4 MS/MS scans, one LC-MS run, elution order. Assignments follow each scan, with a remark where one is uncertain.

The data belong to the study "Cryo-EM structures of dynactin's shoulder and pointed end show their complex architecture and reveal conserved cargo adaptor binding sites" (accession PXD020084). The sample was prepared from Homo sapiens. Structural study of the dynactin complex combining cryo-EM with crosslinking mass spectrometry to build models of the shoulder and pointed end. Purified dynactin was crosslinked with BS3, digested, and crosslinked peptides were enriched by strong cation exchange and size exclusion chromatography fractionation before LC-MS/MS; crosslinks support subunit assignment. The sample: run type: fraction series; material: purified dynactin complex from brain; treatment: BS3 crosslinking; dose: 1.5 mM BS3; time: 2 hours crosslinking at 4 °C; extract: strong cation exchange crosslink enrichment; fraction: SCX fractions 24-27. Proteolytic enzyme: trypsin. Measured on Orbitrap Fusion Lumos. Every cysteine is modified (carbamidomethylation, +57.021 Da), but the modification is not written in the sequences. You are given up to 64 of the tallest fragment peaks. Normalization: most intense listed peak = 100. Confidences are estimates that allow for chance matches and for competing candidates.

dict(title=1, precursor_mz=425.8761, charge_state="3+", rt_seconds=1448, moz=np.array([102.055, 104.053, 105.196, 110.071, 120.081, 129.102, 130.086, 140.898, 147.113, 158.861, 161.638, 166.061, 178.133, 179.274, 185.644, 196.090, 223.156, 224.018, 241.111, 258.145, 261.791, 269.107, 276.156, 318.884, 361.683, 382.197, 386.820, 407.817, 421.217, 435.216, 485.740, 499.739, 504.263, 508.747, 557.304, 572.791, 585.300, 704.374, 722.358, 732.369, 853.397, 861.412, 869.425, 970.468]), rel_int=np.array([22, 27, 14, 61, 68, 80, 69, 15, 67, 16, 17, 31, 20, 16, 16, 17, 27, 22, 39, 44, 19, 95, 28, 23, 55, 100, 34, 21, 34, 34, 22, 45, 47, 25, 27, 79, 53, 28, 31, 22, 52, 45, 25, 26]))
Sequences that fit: {"MHLREGEFEK": "90%"}
Labelled peaks:
- 102.055: E immonium
- 104.053: M immonium
- 110.071: H immonium
- 120.081: F immonium
- 129.102: y1-H2O+
- 130.086: y1-NH3+
- 147.113: y1+
- 241.111: a2+
- 258.145: y2-H2O+
- 269.107: b2+
- 276.156: y2+
- 382.197: b3+
- 504.263: y8++
- 572.791: y9++
- 853.397: b7+

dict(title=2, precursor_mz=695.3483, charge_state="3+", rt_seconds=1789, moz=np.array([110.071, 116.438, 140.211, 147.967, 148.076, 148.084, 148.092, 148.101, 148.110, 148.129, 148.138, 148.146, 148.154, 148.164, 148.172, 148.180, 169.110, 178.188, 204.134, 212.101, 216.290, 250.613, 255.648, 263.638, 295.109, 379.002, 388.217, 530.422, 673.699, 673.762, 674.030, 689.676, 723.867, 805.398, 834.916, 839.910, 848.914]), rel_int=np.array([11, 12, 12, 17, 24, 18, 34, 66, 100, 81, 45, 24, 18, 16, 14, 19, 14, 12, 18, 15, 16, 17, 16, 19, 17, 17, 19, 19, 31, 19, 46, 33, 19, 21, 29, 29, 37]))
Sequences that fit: {"RSGLSAGHRDVFYYSPSGK": "60%"}
Labelled peaks:
- 110.071: H immonium
- 204.134: y2+
- 388.217: y4+
- 689.676: prec-NH3+++
- 723.867: b13++
- 805.398: b14++
- 839.910: b15-H2O++
- 848.914: b15++

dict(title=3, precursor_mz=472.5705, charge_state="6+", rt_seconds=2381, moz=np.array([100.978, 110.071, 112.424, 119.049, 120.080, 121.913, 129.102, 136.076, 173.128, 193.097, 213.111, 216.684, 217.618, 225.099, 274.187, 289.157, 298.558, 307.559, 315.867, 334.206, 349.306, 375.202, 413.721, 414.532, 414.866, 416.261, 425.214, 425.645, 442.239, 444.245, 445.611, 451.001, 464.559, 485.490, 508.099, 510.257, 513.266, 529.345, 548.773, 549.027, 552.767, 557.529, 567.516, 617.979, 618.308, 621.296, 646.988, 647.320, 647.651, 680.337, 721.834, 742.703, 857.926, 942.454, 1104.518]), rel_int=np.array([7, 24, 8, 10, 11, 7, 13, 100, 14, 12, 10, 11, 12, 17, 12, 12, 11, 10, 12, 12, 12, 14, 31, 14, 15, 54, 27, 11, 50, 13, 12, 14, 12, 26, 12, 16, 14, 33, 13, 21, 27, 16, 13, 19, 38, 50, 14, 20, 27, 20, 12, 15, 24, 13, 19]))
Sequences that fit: {"KQQGYSTVSHFNIVHYDCHLAAVR": "90%"}
Labelled peaks:
- 110.071: H immonium
- 120.080: b2-H2O++
- 136.076: Y immonium
- 213.111: b4-NH3++
- 225.099: internal SH
- 274.187: y2+
- 375.202: internal FNI
- 413.721: y7++
- 414.532: y10+++
- 414.866: y10+++ iso1
- 416.261: y4+
- 425.214: b4-NH3+
- 442.239: b4+
- 529.345: y5+
- 552.767: y9++
- 617.979: y15+++
- 621.296: y10++
- 646.988: y16+++
- 647.320: y16+++ iso1
- 647.651: y16+++ iso2
- 742.703: y19+++
- 857.926: y14++
- 1104.518: y9+

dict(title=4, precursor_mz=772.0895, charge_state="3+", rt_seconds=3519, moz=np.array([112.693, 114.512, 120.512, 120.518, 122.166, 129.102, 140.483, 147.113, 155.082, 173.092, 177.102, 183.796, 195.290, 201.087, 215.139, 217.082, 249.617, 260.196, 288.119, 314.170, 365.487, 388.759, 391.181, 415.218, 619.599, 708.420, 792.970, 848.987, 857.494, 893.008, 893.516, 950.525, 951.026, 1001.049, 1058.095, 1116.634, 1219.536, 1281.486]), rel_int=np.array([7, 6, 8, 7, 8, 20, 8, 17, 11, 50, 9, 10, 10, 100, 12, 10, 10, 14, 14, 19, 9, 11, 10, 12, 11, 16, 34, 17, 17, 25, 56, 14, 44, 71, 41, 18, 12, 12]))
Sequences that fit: {"LAETDRHTFLAGVASLSERLK": "85%"}
Labelled peaks:
- 129.102: y1-H2O+
- 147.113: y1+
- 260.196: y2+
- 314.170: b3+
- 415.218: b4+
- 893.008: y16++
- 950.525: y17++
- 1001.049: y18++